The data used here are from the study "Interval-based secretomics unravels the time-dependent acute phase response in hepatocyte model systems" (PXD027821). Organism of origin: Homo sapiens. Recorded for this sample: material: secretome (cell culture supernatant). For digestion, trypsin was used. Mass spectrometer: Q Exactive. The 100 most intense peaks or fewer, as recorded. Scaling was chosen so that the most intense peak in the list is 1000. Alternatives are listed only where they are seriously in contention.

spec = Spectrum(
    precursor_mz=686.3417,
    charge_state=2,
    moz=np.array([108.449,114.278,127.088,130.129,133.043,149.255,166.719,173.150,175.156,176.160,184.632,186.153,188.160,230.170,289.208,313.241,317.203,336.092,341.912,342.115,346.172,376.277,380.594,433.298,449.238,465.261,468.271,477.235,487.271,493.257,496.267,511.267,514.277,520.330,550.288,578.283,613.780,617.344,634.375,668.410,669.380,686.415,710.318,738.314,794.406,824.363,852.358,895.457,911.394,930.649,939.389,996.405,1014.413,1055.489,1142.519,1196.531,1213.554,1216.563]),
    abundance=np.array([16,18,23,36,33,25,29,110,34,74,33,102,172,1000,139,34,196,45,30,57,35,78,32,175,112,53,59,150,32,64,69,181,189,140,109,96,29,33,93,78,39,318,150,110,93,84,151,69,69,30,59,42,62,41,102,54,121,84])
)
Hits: {"(tmt)-SC(cam)TC(cam)NSGK(tmt)": 0.99}
Modifications: a TMT 6/10/11-plex tag on the N-terminus, carbamidomethylation on C2, carbamidomethylation on C4 and a TMT 6/10/11-plex tag on K8
Formula: C48[13C]8H96N14[15N]2O19S2
Monoisotopic mass: 1370.6688 Da
Explained intensity: 57%
Bonds covered: 7 of 7
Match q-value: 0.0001
Organism: Homo sapiens
Neutral mass: 1370.669 Da
Fragment assignments:
  130.129 tag reporter
  133.043 imm(C(cam))
  230.170 tag ion
  289.208 a1
  317.203 b1
  376.277 y1
  433.298 y2
  449.238 a2
  477.235 b2
  520.330 y3
  550.288 a3
  578.283 b3
  617.344 y4-17
  634.375 y4
  710.318 a4
  738.314 b4
  794.406 y5
  824.363 a5
  852.358 b5
  895.457 y6
  911.394 a6
  939.389 b6
  996.405 b7
  1055.489 y7